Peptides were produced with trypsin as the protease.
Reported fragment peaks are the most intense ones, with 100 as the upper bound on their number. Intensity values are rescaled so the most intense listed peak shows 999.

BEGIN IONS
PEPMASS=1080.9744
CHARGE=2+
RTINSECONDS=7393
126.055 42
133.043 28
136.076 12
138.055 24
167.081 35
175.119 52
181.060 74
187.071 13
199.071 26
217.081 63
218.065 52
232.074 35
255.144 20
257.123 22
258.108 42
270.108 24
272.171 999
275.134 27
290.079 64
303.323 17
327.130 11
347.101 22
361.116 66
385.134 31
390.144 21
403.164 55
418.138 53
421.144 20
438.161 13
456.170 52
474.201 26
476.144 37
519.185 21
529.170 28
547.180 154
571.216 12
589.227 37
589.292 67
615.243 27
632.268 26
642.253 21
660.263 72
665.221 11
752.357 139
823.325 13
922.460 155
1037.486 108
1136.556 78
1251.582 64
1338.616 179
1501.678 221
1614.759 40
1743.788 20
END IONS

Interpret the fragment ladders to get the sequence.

Precursor: m/z 1080.9744; charge: 2+; neutral mass: 2159.934 Da.

We read the y series from the C-terminus, starting from water plus a proton (19.018):
y1 175.119: +156.101 = R
y2 272.171: +97.052 = P
y? 589.292: +317.121 = a gap that could be M + W
y? 752.357: +163.065 = Y
y? 922.460: +170.103 = a gap that could be A + V, or G + L/I
y? 1037.486: +115.026 = D
y? 1136.556: +99.070 = V
y? 1251.582: +115.026 = D
y? 1338.616: +87.034 = S
y? 1501.678: +163.062 = Y
y? 1614.759: +113.081 = L/I
y? 1743.788: +129.029 = E
Taking the last y ion from MH+ leaves 417.15 = residues left unassigned

The b series goes from the N-terminus, and its starting value is a proton (1.007):
b? 187.071: +186.064 = a gap that could be W, or A + D, or E + G
b? 258.108: +71.037 = A
b? 418.138: +160.030 = C(+57.02)
b? 547.180: +129.042 = E
b? 660.263: +113.083 = L/I
b? 823.325: +163.062 = Y

These singly charged ions give only part of the sequence: <186.064>AC[Carbamidomethyl]ELYSDVD<170.103>Y<317.121>PR. Each L may be isoleucine.

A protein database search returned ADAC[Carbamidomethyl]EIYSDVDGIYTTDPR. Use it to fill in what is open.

AD weighs 186.064, for the gap of 186.064.
GI weighs 170.106, for the gap of 170.103.
TTD weighs 317.122, for the gap of 317.121.
Peptide mass: 2159.932 Da (calculated).

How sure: 99%
Ion assignments: 133.04 is immonium C(cam), 136.08 is immonium Y, 175.12 is y_1, 187.07 is b_2, 199.07 is int. TD-H2O, 217.08 is int. TD, 232.07 is int. AC[Carbamidomethyl], 255.14 is y_2-NH3, 258.11 is b_3, 272.17 is y_2, 290.08 is int. C[Carbamidomethyl]E, 347.10 is int. DAC[Carbamidomethyl], 361.12 is int. AC[Carbamidomethyl]E, 390.14 is a_4, 403.16 is int. C[Carbamidomethyl]EI, 418.14 is b_4, 474.20 is int. AC[Carbamidomethyl]EI, 476.14 is int. DAC[Carbamidomethyl]E, 519.19 is a_5, 529.17 is b_5-H2O, 547.18 is b_5, 589.29 is y_5, 632.27 is a_6, 642.25 is b_6-H2O, 660.26 is b_6, 752.36 is y_6, 823.33 is b_7, 922.46 is y_8, 1037.49 is y_9, 1136.56 is y_10, 1251.58 is y_11, 1338.62 is y_12, 1501.68 is y_13, 1614.76 is y_14, 1743.79 is y_15